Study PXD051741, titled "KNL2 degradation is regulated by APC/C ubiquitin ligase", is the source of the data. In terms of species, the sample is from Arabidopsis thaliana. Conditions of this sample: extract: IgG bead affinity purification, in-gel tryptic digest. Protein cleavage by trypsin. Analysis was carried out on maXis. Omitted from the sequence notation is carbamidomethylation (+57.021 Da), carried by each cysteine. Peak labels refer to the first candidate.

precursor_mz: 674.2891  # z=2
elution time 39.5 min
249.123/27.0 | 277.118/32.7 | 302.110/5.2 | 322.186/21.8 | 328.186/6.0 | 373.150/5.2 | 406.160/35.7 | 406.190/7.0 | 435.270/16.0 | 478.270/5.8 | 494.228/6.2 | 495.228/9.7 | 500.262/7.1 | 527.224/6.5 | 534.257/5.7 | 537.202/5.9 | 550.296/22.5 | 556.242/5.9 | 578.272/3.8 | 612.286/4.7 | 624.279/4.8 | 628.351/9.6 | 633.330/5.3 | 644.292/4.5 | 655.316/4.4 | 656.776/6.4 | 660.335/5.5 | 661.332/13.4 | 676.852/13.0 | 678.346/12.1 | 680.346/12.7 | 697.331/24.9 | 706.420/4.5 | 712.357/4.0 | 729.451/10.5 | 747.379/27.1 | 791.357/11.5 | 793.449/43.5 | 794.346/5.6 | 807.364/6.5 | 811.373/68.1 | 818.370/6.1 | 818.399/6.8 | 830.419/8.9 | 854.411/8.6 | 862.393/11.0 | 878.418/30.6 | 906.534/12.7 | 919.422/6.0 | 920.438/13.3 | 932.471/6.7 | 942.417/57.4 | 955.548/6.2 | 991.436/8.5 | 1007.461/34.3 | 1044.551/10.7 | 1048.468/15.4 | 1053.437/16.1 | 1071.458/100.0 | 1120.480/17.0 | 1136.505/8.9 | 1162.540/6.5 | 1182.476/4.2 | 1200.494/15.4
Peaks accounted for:
249.123 → a(2)
277.118 → b(2)
322.186 → y(2)
406.160 → b(3)
406.190 → y(6)++
435.270 → y(3)
527.224 → y(8)-H2O++
537.202 → b(4)
550.296 → y(4)
633.330 → y(5)-CH4SO
697.331 → y(5)
747.379 → y(6)-CH4SO
794.346 → y(6)-NH3
811.373 → y(6)
878.418 → y(7)-CH4SO
942.417 → y(7)
1007.461 → y(8)-CH4SO
1053.437 → y(8)-H2O
1071.458 → y(8)
1136.505 → y(9)-CH4SO
1200.494 → y(9)
Rank 1: FEEMNM[Oxidation]DLFR (prob. 99%)
PTMs: oxidation on M6
Molecular formula: C58H86N14O19S2
Monoisotopic mass: 1346.5635 Da
Bonds covered: 8 of 9
Neutral mass: 1346.564 Da